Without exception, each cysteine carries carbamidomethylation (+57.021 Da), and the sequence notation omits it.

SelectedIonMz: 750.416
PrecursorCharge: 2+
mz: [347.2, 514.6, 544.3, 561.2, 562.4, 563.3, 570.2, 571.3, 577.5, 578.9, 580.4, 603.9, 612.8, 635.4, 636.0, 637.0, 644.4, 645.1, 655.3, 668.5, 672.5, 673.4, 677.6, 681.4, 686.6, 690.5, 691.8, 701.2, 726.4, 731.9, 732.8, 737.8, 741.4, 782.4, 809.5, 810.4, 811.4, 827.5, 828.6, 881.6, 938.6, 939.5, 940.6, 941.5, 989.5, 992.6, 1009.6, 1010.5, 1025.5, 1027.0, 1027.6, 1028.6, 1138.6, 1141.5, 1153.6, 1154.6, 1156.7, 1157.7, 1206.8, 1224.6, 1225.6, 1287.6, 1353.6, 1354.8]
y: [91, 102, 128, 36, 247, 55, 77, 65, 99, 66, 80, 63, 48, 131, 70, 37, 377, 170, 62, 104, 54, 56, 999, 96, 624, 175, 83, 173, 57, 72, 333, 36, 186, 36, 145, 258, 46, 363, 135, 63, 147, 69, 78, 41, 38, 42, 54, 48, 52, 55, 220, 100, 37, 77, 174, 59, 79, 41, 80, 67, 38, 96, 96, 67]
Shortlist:
#1 VLMESIHKSKAEK (confidence 99%)
Formula: C65H114N18O20S
Explained intensity: 68%
Bond coverage: 12 of 12
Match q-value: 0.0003
Measured neutral mass: 1498.817 Da
Fragment matches:
| m/z | ion |
|---|---|
| 347.2 | y3 |
| 514.6 | y9²⁺ |
| 544.3 | y5-H2O |
| 562.4 | y5 |
| 563.3 | y5+i |
| 577.5 | b10²⁺ |
| 578.9 | y10²⁺ |
| 635.4 | y11-H2O²⁺ |
| 644.4 | y11²⁺ |
| 655.3 | b6-H2O |
| 672.5 | y6-H2O |
| 677.6 | b12²⁺ |
| 690.5 | y6 |
| 701.2 | y12²⁺ |
| 741.4 | parent-H2O²⁺ |
| 809.5 | y7-H2O |
| 810.4 | b7 |
| 811.4 | b7+i |
| 827.5 | y7 |
| 828.6 | y7+i |
| 938.6 | b8 |
| 939.5 | b8+i |
| 940.6 | y8 |
| 941.5 | y8+i |
| 1009.6 | y9-H2O |
| 1025.5 | b9 |
| 1027.6 | y9 |
| 1028.6 | y9+i |
| 1138.6 | y10-H2O |
| 1153.6 | b10 |
| 1154.6 | b10+i |
| 1156.7 | y10 |
| 1157.7 | y10+i |
| 1224.6 | b11 |
| 1225.6 | b11+i |
| 1287.6 | y11 |
| 1353.6 | b12 |
| 1354.8 | b12+i |

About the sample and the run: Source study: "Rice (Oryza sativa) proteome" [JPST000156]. Derived from Oryza sativa. Experimental condition: material: undifferentiated cultured cells; extract: tryptic digest. Proteins were subjected to digestion with trypsin. Instrument | LTQ Orbitrap. Expect fragment mass errors of up to 0.5 m/z.